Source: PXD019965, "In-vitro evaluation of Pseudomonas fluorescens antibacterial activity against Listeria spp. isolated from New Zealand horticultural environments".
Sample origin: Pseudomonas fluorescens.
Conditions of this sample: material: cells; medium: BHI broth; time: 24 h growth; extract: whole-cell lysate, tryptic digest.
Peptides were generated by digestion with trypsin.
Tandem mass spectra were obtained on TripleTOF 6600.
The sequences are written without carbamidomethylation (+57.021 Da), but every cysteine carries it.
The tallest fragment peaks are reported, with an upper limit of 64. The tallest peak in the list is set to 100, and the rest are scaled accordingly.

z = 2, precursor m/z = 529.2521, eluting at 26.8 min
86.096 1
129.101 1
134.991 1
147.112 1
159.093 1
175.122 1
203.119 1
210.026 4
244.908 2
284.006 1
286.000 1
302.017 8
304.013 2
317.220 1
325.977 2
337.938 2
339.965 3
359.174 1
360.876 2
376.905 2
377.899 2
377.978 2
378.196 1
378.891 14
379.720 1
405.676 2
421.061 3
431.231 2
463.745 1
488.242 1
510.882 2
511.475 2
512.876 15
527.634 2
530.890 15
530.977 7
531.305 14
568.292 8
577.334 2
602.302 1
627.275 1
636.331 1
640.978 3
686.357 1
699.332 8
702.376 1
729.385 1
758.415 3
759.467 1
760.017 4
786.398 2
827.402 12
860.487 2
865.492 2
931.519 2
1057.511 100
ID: MVQMHANAR
Chance of being right: 90%
Close rivals: none close
Chemical formula: C42H72N16O12S2
Precursor mass error: -5.7 ppm
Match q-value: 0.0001
Protein's organism: Pseudomonas fluorescens
Stretches of unproven order: M1-V2, A6-A8
Peak annotations: {"175.12": "y1", "431.23": "y4", "568.29": "y5", "699.33": "y6", "827.40": "y7", "359.17": "b3", "627.28": "b5", "203.12": "a2"}